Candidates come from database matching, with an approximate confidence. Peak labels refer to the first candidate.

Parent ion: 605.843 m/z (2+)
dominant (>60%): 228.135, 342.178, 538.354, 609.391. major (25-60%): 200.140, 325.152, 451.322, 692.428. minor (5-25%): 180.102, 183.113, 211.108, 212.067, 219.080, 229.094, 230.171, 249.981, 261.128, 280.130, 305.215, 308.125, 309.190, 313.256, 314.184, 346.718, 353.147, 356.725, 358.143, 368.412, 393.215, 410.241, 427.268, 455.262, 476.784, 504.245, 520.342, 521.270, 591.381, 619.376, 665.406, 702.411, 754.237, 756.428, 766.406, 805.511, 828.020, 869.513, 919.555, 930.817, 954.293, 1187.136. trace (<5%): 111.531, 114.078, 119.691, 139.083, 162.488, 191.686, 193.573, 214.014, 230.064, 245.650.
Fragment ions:
451.322,y(1)
538.354,y(2)
609.391,y(3)
756.428,y(4)
869.513,y(5)
228.135,b(2)
342.178,b(3)
455.262,b(4)
520.342,y(2)-18
591.381,y(3)-18
692.428,y(4)-64
805.511,y(5)-64
919.555,y(6)-64
211.108,b(2)-17
325.152,b(3)-17
200.140,a(2)
314.184,a(3)
427.268,a(4)
219.080,int(M(ox)A)
229.094,int(NN)
261.128,int(LM(ox))
305.215,cleaved tag
Possible sequences: {"LNNLM(ox)ASK(tmtpro)": 0.99}
Molecular formula: C45[13C]7H92N12[15N]2O16S
Intensity explained: 74%
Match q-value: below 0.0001

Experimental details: Source species: Mus musculus. Recorded for this sample: strain: Ts65Dn x B6C3F1 offspring; material: cerebral cortex synaptic fraction; extract: Triton-insoluble synaptic fraction. The peptides result from digestion with trypsin. The instrument in this experiment was Orbitrap Fusion.